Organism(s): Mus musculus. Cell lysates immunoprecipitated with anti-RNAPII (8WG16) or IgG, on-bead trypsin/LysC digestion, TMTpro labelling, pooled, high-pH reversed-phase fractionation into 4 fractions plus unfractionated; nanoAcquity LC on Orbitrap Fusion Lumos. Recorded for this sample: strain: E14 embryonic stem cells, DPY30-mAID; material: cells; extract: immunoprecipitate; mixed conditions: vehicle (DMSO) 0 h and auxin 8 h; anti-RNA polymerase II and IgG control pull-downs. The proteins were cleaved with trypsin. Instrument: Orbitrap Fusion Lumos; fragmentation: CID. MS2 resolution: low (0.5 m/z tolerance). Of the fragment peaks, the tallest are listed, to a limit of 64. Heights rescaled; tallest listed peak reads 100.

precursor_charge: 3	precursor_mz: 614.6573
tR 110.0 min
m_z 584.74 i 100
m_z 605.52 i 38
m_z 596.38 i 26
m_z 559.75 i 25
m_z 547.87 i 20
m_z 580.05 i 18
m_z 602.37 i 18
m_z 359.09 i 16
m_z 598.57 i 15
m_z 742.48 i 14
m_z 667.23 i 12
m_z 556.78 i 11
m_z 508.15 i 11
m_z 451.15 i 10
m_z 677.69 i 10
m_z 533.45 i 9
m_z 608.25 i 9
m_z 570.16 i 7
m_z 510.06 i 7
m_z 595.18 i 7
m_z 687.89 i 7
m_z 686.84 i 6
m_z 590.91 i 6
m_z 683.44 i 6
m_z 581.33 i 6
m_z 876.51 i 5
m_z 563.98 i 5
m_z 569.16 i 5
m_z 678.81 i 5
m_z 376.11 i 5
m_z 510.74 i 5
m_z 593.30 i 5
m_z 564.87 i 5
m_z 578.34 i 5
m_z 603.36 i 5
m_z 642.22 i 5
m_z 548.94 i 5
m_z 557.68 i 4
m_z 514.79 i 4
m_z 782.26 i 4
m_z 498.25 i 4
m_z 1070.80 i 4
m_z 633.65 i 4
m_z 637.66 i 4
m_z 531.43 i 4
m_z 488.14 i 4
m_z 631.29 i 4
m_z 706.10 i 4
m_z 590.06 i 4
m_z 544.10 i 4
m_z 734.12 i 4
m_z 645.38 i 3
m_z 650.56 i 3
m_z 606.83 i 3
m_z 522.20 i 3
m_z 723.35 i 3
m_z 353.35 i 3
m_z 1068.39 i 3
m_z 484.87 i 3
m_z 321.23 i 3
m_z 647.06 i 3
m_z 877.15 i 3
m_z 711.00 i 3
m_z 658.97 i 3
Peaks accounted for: {"y3": 359.09, "b1": 376.11, "y4": 488.14, "b3": 570.16, "y10 2+": 580.05, "b10 2+": 677.69, "b4": 683.44, "b11 2+": 742.48}
Peptide matches:
#1 [TMTpro]-APPLVENEEAEPSR	90%
Calculated mass: 1840.9491 Da
Share of listed intensity explained: 14%
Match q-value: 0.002
Protein: PDZ domain-containing protein GIPC1 (Gipc1, Q9Z0G0)
Residues: 11-24
Protein's organism: Mus musculus
Precursor neutral mass: 1840.950 Da
Residues the ladder does not order: V5-A10, P12-R14